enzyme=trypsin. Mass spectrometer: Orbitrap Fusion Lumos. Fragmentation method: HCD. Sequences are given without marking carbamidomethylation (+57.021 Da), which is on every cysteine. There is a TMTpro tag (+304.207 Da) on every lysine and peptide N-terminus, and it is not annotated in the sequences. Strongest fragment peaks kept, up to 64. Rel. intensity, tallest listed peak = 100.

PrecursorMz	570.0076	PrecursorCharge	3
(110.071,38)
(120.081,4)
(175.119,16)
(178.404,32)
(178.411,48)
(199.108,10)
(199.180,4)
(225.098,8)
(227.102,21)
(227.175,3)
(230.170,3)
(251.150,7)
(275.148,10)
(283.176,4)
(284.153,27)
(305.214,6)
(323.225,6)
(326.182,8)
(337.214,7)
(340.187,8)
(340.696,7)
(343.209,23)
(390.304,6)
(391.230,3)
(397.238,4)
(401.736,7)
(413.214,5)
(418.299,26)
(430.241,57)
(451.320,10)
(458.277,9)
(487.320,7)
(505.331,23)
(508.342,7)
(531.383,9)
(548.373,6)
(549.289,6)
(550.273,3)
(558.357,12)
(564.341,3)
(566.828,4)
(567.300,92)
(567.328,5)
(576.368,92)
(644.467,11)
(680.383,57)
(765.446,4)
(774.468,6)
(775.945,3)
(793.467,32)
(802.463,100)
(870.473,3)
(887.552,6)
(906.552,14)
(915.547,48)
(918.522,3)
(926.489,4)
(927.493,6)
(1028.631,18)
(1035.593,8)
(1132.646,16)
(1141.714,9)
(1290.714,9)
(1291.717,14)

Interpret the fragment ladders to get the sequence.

Precursor neutral mass is 1707.001 Da (m/z 570.0076, charge state 3+).

The y ladder begins at 19.018 (water plus a proton) and is read from the C-terminus:
y1 175.119: +156.101 = R
y3 343.209: +168.090 = a gap consistent with A + P
y4 430.241: +87.032 = S
y5 567.300: +137.059 = H
y6 680.383: +113.083 = L/I
y7 793.467: +113.084 = L/I
y8 906.552: +113.085 = L/I
y9 1035.593: +129.041 = E
y10 1132.646: +97.053 = P
y12 1290.714: +158.068 = a gap consistent with A + S, or G + T
From the final y ion to the whole peptide (MH+): 417.29 = L/I with the terminal +304.21

b ions, from the N-terminus, starting at a proton (1.007):
b1 418.299: +417.292 = L/I with the terminal +304.21
b2 505.331: +87.032 = S
b3 576.368: +71.037 = A
b5 802.463: +226.095 = a gap consistent with E + P
b6 915.547: +113.084 = L/I
b7 1028.631: +113.084 = L/I
b8 1141.714: +113.083 = L/I

Result: LSAPELLLHS(168.090 Da)R, incomplete where a mass is shown. Leu and Ile weigh the same, so both are written L.

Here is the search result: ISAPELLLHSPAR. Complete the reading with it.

Gap 168.090 -> PA (168.090)
Its calculated mass is 1707.000 Da, and the precursor gives 1707.001.

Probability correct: 0.99
Annotation:
110.071 → imm(H)
175.119 → y1
199.108 → internal-PE-28
199.180 → internal-LL-28
225.098 → internal-HS
227.102 → internal-PE
227.175 → internal-LL
251.150 → internal-LH
275.148 → y5-18^2
284.153 → y5^2
305.214 → intact tag
326.182 → y3-17
340.187 → internal-PEL
340.696 → y6^2
343.209 → y3
390.304 → a1
397.238 → y7^2
413.214 → y4-17
418.299 → b1
430.241 → y4
487.320 → b2-18
505.331 → b2
548.373 → a3
549.289 → y5-18
550.273 → y5-17
558.357 → b3-18
566.828 → y10^2
567.300 → y5
567.328 → y10^2+i
576.368 → b3
680.383 → y6
774.468 → a5
793.467 → y7
802.463 → b5
887.552 → a6
906.552 → y8
915.547 → b6
1028.631 → b7
1035.593 → y9
1132.646 → y10
1141.714 → b8
1290.714 → y12
1291.717 → y12+i